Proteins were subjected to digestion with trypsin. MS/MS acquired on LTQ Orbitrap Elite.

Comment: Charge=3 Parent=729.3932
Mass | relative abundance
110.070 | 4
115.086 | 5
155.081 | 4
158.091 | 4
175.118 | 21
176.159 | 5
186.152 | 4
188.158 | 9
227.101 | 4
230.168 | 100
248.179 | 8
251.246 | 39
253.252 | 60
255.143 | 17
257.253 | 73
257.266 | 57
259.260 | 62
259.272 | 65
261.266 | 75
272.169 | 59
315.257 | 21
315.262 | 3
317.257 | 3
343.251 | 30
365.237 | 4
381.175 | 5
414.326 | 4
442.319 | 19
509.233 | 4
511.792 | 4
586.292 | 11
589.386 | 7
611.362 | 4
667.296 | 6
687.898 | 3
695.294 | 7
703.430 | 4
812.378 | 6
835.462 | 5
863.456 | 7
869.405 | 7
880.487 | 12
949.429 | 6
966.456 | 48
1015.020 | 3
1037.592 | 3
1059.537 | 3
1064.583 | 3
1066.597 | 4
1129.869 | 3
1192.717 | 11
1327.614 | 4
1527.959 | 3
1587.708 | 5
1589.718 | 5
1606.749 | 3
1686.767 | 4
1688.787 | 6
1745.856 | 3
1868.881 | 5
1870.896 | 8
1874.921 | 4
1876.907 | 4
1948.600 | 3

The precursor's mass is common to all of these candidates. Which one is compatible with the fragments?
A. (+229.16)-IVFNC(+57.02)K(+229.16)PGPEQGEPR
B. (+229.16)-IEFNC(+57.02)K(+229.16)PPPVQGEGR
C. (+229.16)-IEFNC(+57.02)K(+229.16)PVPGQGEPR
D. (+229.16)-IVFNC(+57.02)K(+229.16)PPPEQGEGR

Best fit: A
How many b and y ions does each candidate match? 12 for A, 2 for B, 4 for C and 8 for D.

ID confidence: very strong
Fragment annotation: y1 (175.118), y2 (272.169), y5 (586.292), y7 (812.378), y8 (869.405), y9 (966.456), b1 (343.251), b2 (442.319), b3 (589.386), b4 (703.430), b5 (863.456), b8++ (687.898), y1-NH3 (158.091), y2-NH3 (255.143), y9-NH3 (949.429), a1 (315.257), a2 (414.326), a5 (835.462), int(PGPE) (381.175), int(PGPEQ) (509.233), cleaved tag (230.168)